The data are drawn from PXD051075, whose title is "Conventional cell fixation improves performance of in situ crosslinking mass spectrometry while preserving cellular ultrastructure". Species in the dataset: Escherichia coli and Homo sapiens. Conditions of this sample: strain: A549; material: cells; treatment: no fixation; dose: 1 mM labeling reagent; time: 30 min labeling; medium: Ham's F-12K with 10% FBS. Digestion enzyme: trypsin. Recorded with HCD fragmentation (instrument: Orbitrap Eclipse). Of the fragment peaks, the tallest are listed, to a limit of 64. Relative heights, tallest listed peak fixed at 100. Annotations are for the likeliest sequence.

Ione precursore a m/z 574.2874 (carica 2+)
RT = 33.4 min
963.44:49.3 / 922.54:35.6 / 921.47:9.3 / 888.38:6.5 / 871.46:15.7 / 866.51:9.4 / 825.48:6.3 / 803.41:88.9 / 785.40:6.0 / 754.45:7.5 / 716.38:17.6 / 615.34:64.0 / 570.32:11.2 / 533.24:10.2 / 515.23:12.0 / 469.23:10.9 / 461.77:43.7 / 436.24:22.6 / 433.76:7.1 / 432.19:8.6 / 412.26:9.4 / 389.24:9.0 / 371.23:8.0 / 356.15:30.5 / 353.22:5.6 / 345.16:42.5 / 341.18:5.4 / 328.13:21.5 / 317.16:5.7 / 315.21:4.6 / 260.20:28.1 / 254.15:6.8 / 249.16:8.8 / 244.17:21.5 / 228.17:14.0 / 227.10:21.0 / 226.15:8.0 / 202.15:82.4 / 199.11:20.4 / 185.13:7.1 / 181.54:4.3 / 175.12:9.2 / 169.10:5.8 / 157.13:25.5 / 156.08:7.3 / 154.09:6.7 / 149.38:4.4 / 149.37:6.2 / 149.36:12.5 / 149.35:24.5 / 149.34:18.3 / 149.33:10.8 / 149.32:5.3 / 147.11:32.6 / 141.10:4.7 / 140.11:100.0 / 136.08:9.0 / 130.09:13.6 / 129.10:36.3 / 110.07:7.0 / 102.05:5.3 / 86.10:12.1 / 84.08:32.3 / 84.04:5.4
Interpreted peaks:
* 147.11 = y1
* 260.20 = y2
* 389.24 = y3
* 615.34 = y5
* 716.38 = y6
* 803.41 = y7
* 963.44 = y8
* 345.16 = b2
* 432.19 = b3
* 533.24 = b4
* 888.38 = b7
* 129.10 = y1-18
* 130.09 = y1-17
* 371.23 = y3-18
* 785.40 = y7-18
* 328.13 = b2-17
* 515.23 = b4-18
* 157.13 = a1
* 317.16 = a2
* 356.15 = internal PEE
* 469.23 = internal PEEI
* 84.04 = immonium E-18
* 84.08 = immonium K-17
* 86.10 = immonium L/I
* 102.05 = immonium E
Candidate: K[Propionyl]C[Carbamidomethyl]STPEEIK, 75%; [Propionyl]-KC[Carbamidomethyl]STPEEIK, 10%
Protein: Destrin (DSTN, P60981) | Location: 22-30 | Species: Homo sapiens